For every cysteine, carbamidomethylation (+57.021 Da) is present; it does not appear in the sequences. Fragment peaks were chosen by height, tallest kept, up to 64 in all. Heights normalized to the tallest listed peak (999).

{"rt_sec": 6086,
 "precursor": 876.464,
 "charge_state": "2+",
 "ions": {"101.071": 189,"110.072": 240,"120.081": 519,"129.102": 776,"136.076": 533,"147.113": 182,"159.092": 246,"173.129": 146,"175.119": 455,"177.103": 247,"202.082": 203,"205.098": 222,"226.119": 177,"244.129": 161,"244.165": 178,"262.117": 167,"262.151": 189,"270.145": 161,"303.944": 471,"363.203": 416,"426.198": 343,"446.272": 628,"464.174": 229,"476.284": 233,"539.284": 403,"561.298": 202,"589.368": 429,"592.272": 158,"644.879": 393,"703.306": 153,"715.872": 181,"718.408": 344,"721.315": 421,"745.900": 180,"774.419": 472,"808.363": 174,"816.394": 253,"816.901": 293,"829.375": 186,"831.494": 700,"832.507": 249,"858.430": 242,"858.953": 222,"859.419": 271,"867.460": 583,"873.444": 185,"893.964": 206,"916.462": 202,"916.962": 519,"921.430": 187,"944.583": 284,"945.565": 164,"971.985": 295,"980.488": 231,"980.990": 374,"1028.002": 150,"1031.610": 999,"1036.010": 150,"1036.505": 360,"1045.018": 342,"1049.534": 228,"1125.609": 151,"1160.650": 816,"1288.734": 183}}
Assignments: y1 +R = 175.119, y2 +S = 262.151, y3 +T = 363.203, y4 +I = 476.284, y5 +L = 589.368, y6 +E = 718.408, y7 +L = 831.494, y8 +I = 944.583, y9 +S = 1031.610, y10 +E = 1160.650, y11 +K = 1288.734, y11++ = 644.879, y14++ +GSD = 774.419, b2 +GF = 205.098, b3 +G = 262.117, b5 +SD = 464.174, b6 +K = 592.272, b7 +E = 721.315, b9 +SI = 921.430, b14++ = 745.900, b7-H2O = 703.306, a2 = 177.103, precursor-H2O++ = 867.460, internal DK = 244.129, imm. F = 120.081
Assignment: GFGSDKESILELITSR
Posterior probability: 0.99
Mods: none | Theoretical neutral mass: 1750.9101 Da | Intensity explained: 46% | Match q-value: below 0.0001 | Measured neutral mass: 1750.913 Da | Residues the ladder does not order: G1-F2, S4-D5

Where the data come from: The sample originates from Mus musculus. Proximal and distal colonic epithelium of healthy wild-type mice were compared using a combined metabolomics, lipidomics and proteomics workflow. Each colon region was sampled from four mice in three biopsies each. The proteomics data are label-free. Recorded for this sample: genotype: wild type; health: healthy. The proteins underwent trypsin digestion. Data were collected with HCD fragmentation on Q Exactive HF-X.